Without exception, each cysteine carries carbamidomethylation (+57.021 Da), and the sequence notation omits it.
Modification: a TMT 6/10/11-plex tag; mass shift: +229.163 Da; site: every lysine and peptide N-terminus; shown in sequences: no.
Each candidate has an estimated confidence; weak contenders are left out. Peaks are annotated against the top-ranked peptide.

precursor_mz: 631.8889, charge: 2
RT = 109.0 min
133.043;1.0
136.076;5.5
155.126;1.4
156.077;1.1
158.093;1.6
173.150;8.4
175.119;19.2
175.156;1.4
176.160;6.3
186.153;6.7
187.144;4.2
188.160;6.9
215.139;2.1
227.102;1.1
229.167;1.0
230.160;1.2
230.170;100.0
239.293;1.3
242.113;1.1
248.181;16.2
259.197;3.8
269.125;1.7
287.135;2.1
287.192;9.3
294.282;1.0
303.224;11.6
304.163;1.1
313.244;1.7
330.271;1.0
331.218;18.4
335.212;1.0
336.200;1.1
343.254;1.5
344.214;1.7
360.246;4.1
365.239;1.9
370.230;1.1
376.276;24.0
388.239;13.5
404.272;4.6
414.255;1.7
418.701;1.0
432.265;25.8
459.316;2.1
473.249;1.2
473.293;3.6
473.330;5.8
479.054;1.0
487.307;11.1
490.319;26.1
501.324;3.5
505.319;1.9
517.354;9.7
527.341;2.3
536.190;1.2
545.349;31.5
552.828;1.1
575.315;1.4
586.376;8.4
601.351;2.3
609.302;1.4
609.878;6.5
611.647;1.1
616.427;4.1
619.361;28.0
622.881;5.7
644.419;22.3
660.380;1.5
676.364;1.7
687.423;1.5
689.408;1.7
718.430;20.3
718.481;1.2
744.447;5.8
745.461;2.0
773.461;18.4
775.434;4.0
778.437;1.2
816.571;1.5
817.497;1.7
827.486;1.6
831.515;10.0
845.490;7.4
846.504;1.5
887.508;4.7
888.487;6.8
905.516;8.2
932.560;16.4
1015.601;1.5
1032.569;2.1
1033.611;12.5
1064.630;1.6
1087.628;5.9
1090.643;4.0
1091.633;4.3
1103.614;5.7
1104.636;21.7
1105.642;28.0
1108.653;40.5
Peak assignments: 376.276 (y_1); 490.319 (y_2); 619.361 (y_3); 718.430 (y_4); 831.515 (y_5); 932.560 (y_6); 331.218 (b_1); 432.265 (b_2); 545.349 (b_3); 644.419 (b_4); 773.461 (b_5); 887.508 (b_6); 473.293 (y_2-NH3); 601.351 (y_3-H2O); 414.255 (b_2-H2O); 527.341 (b_3-H2O); 303.224 (a_1); 404.272 (a_2); 517.354 (a_3); 616.427 (a_4); 745.461 (a_5); 622.881 (precursor-H2O^2); 230.170 (cleaved tag)
Candidate: TTLVENK, probability 0.99
Modifications: only the fixed ones; Precursor error: -1.2 ppm; Explained intensity: 52%; Bond coverage: 6 of 6; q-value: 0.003; Protein match: Large ribosomal subunit protein eL8 (RPL7A, P62424); Protein's organism: Homo sapiens; Precursor neutral mass: 1261.763 Da; Peptide ends: one end was not made by the enzyme

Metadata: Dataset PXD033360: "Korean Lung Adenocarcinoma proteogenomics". Organism: Homo sapiens. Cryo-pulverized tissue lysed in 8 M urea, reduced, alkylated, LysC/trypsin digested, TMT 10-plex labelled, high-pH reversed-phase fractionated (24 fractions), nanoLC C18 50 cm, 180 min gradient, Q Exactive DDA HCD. Conditions of this sample: material: lung tissue; clinical group: never-smoker lung adenocarcinoma without EGFR or ALK alteration; extract: tryptic peptides, high-pH reversed-phase fraction, global proteome; fraction: 23. The proteins had been digested by trypsin. Spectra were recorded on Q Exactive using HCD fragmentation.